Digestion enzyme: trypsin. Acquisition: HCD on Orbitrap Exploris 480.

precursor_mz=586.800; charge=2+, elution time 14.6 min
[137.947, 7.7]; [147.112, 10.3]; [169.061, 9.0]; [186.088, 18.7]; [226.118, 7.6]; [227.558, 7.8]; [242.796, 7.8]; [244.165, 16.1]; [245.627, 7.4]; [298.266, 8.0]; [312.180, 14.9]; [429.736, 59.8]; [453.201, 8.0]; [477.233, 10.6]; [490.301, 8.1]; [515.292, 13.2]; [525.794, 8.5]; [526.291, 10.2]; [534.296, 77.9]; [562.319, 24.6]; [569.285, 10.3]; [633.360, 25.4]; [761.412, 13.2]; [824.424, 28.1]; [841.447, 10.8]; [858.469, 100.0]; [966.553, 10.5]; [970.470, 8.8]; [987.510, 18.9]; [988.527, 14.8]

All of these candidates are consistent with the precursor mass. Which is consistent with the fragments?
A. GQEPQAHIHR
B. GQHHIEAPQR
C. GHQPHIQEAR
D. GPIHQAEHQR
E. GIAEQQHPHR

A; GQEPQAHIHR.

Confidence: almost certain, 99%
Ions assigned:
| m/z | ion |
|---|---|
| 858.47 | y7 |
| 429.74 | y7++ |
| 633.36 | y5 |
| 562.32 | y4 |
| 987.51 | y8 |
| 186.09 | b2 |
| 312.18 | y2 |
| 761.41 | y6 |
| 841.45 | y7-NH3 |
| 169.06 | b2-NH3 |
| 970.47 | y8-NH3 |
| 226.12 | int. PQ |